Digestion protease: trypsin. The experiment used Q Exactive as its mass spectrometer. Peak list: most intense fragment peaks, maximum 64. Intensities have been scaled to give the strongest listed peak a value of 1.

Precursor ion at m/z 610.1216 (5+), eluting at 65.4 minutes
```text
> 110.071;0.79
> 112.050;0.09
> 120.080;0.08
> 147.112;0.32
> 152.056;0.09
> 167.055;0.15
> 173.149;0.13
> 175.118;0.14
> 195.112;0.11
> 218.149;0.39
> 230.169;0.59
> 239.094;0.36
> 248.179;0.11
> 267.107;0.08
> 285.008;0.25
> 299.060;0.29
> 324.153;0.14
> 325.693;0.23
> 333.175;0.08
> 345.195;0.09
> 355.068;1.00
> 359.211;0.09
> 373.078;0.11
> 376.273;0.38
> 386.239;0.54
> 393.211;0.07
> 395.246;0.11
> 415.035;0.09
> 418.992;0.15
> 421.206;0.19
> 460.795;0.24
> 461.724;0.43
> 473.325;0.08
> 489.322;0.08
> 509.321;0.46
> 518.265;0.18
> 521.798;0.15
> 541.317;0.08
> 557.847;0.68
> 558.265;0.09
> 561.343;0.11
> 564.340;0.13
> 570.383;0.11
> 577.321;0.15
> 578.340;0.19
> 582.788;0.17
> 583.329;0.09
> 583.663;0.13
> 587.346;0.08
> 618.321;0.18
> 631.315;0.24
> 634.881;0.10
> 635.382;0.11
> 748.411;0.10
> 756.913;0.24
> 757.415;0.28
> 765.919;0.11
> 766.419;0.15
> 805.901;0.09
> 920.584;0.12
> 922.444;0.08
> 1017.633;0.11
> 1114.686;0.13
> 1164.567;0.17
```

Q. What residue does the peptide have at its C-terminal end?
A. K, lysine.

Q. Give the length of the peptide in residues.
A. Peptide length = 22 residues.

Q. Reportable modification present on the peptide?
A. Yes, list a TMT 6/10/11-plex tag on the N-terminus, phosphorylation on S3 and a TMT 6/10/11-plex tag on K22.

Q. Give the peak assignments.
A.
376.273 y1 +K(+229.16)
473.325 y2 +P
570.383 y3 +P
920.584 y6 +PPR
460.795 y6^2
1017.633 y7 +P
509.321 y7^2
1114.686 y8 +P
557.847 y8^2
359.211 b1 +(+229.16)-E
541.317 b3-98
922.444 b6-98
461.724 b6-98^2
518.265 b7-98^2
1164.567 b8-98
582.788 b8-98^2
631.315 b9-98^2
324.153 int. EPP
421.206 int. EPPP
558.265 int. PPPEH
110.071 imm H
230.169 whole tag

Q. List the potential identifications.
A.
1. (+229.16)-ELS(+79.97)HEDLEPPPEHIPPPPRPPK(+229.16) - 99%

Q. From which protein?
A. Tyrosine-protein phosphatase non-receptor type 1 (PTPN1, P18031), residues 293 to 314.

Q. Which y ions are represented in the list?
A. y1, y2, y3, y6, y7 and y8.

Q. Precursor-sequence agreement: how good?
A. The m/z should be 610.1219 in theory, so the error is -0.5 ppm.

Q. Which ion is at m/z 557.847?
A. m/z 557.847 corresponds to y8^2, i.e. the last 8 residues (PPPPRPPK), charge 2+.